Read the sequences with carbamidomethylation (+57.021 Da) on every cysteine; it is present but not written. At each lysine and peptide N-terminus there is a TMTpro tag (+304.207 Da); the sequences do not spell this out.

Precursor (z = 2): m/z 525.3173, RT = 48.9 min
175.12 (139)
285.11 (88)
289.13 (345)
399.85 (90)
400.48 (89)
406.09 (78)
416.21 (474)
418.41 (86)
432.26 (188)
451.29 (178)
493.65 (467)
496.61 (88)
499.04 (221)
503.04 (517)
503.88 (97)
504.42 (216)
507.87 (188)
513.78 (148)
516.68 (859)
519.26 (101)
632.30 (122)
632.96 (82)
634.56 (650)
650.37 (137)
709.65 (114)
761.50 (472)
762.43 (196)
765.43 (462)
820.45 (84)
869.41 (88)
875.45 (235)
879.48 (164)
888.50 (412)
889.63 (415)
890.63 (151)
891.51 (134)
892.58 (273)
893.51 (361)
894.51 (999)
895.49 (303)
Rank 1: LEAGLSR (speculative, 35%) or LEALGSR (speculative, 20%)
More than one sequence is compatible with the scan.
Observed mass: 1048.620 Da
Ions assigned, assuming the first:
y1: 175.12
y4: 432.26
y5: 503.04
y6: 632.30
b1: 418.41
b6: 875.45
a2: 519.26
prec-18^2+: 516.68
y5 M+1: 503.88

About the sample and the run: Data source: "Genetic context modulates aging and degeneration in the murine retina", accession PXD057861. The specimen is from Mus musculus. Sample conditions: material: retina; mixed conditions: nine mouse strains at 4, 12 and 18 months, both sexes, plus pooled carrier channel. The digest was prepared with trypsin. MS2 spectra: CID, acquired on Orbitrap Eclipse. MS2 resolution: low (0.5 m/z tolerance).